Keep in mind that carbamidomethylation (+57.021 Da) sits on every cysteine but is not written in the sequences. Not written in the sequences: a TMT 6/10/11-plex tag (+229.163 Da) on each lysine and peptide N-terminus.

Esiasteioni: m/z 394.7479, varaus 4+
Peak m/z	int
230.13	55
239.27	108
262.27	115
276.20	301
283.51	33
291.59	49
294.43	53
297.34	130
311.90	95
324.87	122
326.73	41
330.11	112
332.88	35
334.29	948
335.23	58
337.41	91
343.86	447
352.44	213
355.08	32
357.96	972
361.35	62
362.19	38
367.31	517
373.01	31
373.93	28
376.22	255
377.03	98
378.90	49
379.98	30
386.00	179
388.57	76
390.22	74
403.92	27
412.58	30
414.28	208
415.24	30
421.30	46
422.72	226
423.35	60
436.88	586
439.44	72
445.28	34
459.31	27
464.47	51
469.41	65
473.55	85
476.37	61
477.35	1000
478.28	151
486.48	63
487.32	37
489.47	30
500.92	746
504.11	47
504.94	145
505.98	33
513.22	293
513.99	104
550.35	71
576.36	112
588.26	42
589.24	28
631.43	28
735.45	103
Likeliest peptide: LAHAIHQVTK
Estimated confidence: 99%
Chemical formula: C66[13C]8H124N18[15N]2O17
Calculated mass: 1574.9662 Da
Precursor error: -2.4 ppm
Explained intensity: 55%
Bond coverage: 8 of 9
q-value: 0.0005
Interpreted peaks:
376.22	y1
477.35	y2
239.27	y2²⁺
576.36	y3
421.30	y5²⁺
513.22	y7²⁺
414.28	b2
276.20	b3²⁺
311.90	b4²⁺
735.45	b5
436.88	b6²⁺
500.92	b7²⁺
334.29	b7³⁺
550.35	b8²⁺
367.31	b8³⁺
459.31	y2-H2O
415.24	b2 iso1
478.28	y2 iso1

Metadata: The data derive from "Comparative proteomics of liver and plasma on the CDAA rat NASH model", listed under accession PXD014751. The sample was sourced from Rattus norvegicus. Conditions of this sample: strain: Han Wistar (RjHan:WI); time: 12 weeks on diet; diet: CDAA and CSAA animals mixed in one TMT plex. Peptides were produced with trypsin as the protease. Spectra from Orbitrap Fusion Lumos, fragmentation method CID. Fragment tolerance: 0.5 m/z.